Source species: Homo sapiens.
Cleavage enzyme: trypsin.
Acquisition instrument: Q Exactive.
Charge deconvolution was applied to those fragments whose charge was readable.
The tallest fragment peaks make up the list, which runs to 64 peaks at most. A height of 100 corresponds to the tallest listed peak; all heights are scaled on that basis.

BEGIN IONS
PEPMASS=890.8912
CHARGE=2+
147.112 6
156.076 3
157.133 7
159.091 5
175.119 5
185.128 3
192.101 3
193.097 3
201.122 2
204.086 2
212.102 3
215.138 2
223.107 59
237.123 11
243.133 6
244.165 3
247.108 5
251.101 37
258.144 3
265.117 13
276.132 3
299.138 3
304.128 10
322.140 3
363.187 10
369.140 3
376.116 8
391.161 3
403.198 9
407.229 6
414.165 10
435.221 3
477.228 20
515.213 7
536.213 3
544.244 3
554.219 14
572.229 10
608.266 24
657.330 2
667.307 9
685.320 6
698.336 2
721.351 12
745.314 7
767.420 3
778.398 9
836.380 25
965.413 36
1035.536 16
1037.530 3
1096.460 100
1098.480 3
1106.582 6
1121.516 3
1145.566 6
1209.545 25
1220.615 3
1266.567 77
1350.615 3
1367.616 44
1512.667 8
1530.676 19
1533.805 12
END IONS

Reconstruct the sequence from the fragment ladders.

The precursor sits at m/z 890.8912 with charge 2+, so the neutral mass is 1779.768 Da.

y ions: C-terminus first, starting mass water plus a proton (19.018):
y1 147.112: +128.094 = K
y3 363.187: +216.075 = maybe C + L/I, or D + T, or E + S; order not shown
y4 477.228: +114.041 = N
y5 608.266: +131.038 = M
y6 721.351: +113.085 = L/I
y7 836.380: +115.029 = D
y8 965.413: +129.033 = E
y9 1096.460: +131.047 = M
y10 1209.545: +113.085 = L/I
y11 1266.567: +57.022 = G
y12 1367.616: +101.049 = T
y13 1530.676: +163.060 = Y
Interval from the last y ion to the full peptide (MH+): 250.10 = maybe S + Y; order not shown

In the b series, reading runs from the N-terminus and begins at a proton (1.007):
b2 251.101: +250.094 = maybe C + F, or S + Y; order not shown
b3 414.165: +163.064 = Y
b4 515.213: +101.048 = T
b5 572.229: +57.016 = G
b6 685.320: +113.091 = L/I

What the steps support is <gap 250.094>YTGLMEDLMN<gap 216.075>K; they leave the rest open. Mass does not tell L from I, so L stands for either.

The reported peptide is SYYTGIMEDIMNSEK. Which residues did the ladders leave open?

250.094: SY, 250.095 by calculation
216.075: SE, 216.075 by calculation
Calculated mass 1779.770 Da; observed 1779.768 Da.

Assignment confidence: 0.99
Peak labels:
y1: 147.112
a2: 223.107
internal-YT-CO: 237.123
internal-YT-H2O: 247.108
b2: 251.101
y2-H2O: 258.144
internal-YT: 265.117
internal-YTG-H2O: 304.128
internal-YTG: 322.140
y3: 363.187
internal-MED: 376.116
internal-TGIM: 403.198
b3: 414.165
internal-YTGI: 435.221
y4: 477.228
b4: 515.213
b5-H2O: 554.219
b5: 572.229
y5: 608.266
b6-H2O: 667.307
b6: 685.320
y6: 721.351
y7: 836.380
y8: 965.413
y9: 1096.460
y10: 1209.545
y11: 1266.567
y12: 1367.616
y13-H2O: 1512.667
y13: 1530.676